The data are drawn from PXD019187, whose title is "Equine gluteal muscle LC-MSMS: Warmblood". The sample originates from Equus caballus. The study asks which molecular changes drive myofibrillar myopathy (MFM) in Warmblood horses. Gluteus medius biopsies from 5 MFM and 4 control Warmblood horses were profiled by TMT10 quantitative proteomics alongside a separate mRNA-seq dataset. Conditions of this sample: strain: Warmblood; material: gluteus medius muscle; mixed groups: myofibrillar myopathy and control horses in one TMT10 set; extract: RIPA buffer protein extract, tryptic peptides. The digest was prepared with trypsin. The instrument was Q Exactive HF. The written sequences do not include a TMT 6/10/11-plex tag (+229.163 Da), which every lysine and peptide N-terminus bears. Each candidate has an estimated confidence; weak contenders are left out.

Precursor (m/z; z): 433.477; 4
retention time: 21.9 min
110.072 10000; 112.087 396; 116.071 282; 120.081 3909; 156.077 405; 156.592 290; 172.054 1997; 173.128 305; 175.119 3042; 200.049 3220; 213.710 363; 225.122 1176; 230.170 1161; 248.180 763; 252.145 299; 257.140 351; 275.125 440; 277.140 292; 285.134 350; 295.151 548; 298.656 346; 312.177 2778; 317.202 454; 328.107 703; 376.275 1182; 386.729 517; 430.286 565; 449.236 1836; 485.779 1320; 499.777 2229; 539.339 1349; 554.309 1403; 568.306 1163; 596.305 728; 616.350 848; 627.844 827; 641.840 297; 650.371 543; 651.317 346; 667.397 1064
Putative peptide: SIADRPEHFHHR (confidence 0.99)
Modified residues: only the fixed ones
Monoisotopic mass: 1729.8964 Da
Bond coverage: 9 of 11
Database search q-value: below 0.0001
Protein: Nebulin (NEB, F6U1P4)
Residues: 6526-6537
Protein's organism: Equus caballus
Observed mass: 1729.879 Da
Residues the ladder does not order: A3-D4, P6-E7
Ions assigned:
110.07: imm(H)
120.08: imm(F)
175.12: y1
312.18: y2
499.78: b7²⁺
449.24: y3
225.12: y3²⁺
568.31: b8²⁺
230.17: tag ion
616.35: b4
596.31: y4
430.29: b2
295.15: y2-NH3
386.73: b5²⁺
317.20: b1
275.13: int. HH
112.09: imm(R-NH3)
257.14: int. HF-CO
285.13: int. HF
651.32: y10²⁺
298.66: y4²⁺
641.84: b9²⁺
156.59: y2²⁺